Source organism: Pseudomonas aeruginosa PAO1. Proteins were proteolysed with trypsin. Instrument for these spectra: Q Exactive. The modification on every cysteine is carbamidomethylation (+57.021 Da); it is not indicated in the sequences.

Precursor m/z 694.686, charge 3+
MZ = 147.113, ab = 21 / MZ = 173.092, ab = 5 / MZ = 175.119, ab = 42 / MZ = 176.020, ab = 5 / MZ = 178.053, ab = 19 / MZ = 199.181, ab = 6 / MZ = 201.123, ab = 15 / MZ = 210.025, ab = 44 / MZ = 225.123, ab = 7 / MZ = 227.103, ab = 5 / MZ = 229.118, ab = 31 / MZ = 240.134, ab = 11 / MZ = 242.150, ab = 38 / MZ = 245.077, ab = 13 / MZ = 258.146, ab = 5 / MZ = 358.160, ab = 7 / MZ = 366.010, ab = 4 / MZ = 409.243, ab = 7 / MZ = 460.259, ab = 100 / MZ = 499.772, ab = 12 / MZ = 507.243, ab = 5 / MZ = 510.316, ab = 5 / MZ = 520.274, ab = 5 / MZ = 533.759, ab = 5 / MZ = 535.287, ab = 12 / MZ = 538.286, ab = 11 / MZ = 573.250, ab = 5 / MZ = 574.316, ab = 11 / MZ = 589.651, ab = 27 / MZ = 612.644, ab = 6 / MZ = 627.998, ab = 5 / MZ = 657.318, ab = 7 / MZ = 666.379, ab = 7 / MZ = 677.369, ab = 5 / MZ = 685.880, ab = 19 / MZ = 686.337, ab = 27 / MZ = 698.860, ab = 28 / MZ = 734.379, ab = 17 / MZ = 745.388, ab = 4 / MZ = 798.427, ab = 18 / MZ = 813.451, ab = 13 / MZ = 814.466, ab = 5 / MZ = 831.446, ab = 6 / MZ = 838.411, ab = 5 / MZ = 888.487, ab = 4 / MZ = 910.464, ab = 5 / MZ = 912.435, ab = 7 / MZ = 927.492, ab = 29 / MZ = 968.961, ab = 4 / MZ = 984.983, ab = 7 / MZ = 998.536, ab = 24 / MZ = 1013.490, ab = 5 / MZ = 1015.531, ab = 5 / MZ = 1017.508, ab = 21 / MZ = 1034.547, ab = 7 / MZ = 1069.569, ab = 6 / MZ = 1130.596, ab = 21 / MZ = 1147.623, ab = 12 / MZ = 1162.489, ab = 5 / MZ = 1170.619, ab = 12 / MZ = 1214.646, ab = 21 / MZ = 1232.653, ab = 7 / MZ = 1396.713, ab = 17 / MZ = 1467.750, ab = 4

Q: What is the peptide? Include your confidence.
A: LDEEKAPETAANFKEYVK
How sure: almost certain, 99%

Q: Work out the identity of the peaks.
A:
147.11 y1
173.09 int(TA)
201.12 a2
227.10 int(PE)
229.12 b2
240.13 int(EK-H2O)
245.08 int(DE)
258.15 int(EK)
358.16 b3
409.24 y3
499.77 y8²⁺
507.24 b9²⁺
520.27 y4-H2O
533.76 b10-H2O²⁺
535.29 y9²⁺
538.29 y4
666.38 y5
686.34 b6
698.86 y12²⁺
734.38 y13²⁺
798.43 y14²⁺
813.45 y6
910.46 y7-NH3
912.44 b8
927.49 y7
984.98 y17²⁺
998.54 y8
1013.49 b9
1069.57 y9
1170.62 y10
1396.71 y12
1467.75 y13